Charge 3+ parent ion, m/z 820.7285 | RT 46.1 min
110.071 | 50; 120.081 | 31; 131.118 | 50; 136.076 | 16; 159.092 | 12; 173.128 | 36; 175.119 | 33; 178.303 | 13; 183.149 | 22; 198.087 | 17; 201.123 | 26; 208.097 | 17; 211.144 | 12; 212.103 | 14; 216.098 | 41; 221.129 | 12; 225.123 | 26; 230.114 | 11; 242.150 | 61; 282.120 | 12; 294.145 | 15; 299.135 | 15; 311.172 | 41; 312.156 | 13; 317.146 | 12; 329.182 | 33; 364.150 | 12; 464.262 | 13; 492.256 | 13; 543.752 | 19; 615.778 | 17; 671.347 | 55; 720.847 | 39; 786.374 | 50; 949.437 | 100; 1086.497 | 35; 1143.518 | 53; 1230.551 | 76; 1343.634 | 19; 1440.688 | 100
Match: LQSLSQTFDPLSGHYDD(-h2o)GGVSVR (0.75); alternatively LQSLSQTFDPLSGHYDDGGVS(-h2o)VR (0.10)
Too few site-determining ions to place the modification firmly.
Source protein: Tyrosinase copper-binding domain-containing protein (O3P69_015327, A0AAW0T520); Location: 48-70
Annotation (first sequence): 175.119 (y1); 671.347 (y7); 786.374 (y8); 949.437 (y9); 1086.497 (y10); 543.752 (y10++); 1143.518 (y11); 1230.551 (y12); 615.778 (y12++); 1343.634 (y13); 1440.688 (y14); 720.847 (y14++); 242.150 (b2); 329.182 (b3); 225.123 (b2-NH3); 311.172 (b3-H2O); 312.156 (b3-NH3); 173.128 (internal-SL-CO); 183.149 (internal-PL-CO); 198.087 (internal-QS-H2O); 201.123 (internal-SL); 211.144 (internal-PL); 212.103 (internal-QT-H2O); 216.098 (internal-QS); 230.114 (internal-QT); 282.120 (internal-SGH); 299.135 (internal-SQT-H2O); 317.146 (internal-SQT); 364.150 (internal-TFD); 492.256 (internal-PLSGH); 110.071 (imm(H)); 120.081 (imm(F)); 136.076 (imm(Y))

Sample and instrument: The analysed material came from Scylla paramamosain. Proteolysis was carried out with trypsin. Instrument and fragmentation method: Orbitrap Fusion Lumos, HCD.